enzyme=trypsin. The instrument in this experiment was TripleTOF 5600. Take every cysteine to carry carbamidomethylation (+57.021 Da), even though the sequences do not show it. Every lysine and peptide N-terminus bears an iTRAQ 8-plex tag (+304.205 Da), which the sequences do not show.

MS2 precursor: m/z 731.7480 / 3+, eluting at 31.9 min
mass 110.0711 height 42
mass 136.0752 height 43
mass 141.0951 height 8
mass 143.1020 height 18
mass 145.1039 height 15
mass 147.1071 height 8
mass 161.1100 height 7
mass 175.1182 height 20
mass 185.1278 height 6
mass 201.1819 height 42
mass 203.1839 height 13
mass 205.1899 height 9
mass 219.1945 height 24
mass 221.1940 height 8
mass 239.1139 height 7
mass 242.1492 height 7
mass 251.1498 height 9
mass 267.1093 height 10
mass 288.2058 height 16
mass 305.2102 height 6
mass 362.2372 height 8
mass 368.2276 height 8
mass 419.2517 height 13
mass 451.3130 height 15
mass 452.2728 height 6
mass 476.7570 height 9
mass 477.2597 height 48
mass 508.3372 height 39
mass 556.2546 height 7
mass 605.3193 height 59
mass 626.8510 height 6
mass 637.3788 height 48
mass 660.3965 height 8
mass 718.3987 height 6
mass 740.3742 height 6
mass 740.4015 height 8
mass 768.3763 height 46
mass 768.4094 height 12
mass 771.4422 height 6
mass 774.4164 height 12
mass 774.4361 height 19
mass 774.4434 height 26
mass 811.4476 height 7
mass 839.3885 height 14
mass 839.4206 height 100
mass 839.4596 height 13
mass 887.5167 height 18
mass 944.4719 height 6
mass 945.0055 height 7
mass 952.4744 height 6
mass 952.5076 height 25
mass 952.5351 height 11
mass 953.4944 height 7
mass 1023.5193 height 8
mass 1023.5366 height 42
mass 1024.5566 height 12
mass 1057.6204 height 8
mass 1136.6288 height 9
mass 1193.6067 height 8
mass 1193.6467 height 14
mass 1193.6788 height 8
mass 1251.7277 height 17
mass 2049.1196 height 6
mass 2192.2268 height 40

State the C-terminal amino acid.
Residue: lysine (K).

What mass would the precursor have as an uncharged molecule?
2192.222 Da = 3 × (m/z − 1.00728).

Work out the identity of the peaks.
imm. H (110.0711), imm. Y (136.0752), internal AI (185.1278), internal HE-CO (239.1139), internal ALG (242.1492), internal LH (251.1498), internal HE (267.1093), whole tag (305.2102), b1 (362.2372), y1 (451.3130), b2 (477.2597), y2 (508.3372), b3 (605.3193), y3 (637.3788), b4 (768.3763), y4 (774.4434), b5 (839.4206), y5 (887.5167), b6 (952.5076), b7 (1023.5366), y7 (1057.6204), b8 (1136.6288), b9 (1193.6467)

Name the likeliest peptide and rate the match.
GDQYAIALGLLHEGK
Posterior probability: 99%

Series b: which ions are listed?
b1, b2, b3, b4, b5, b6, b7, b8 and b9.

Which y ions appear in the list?
y1, y2, y3, y4, y5 and y7.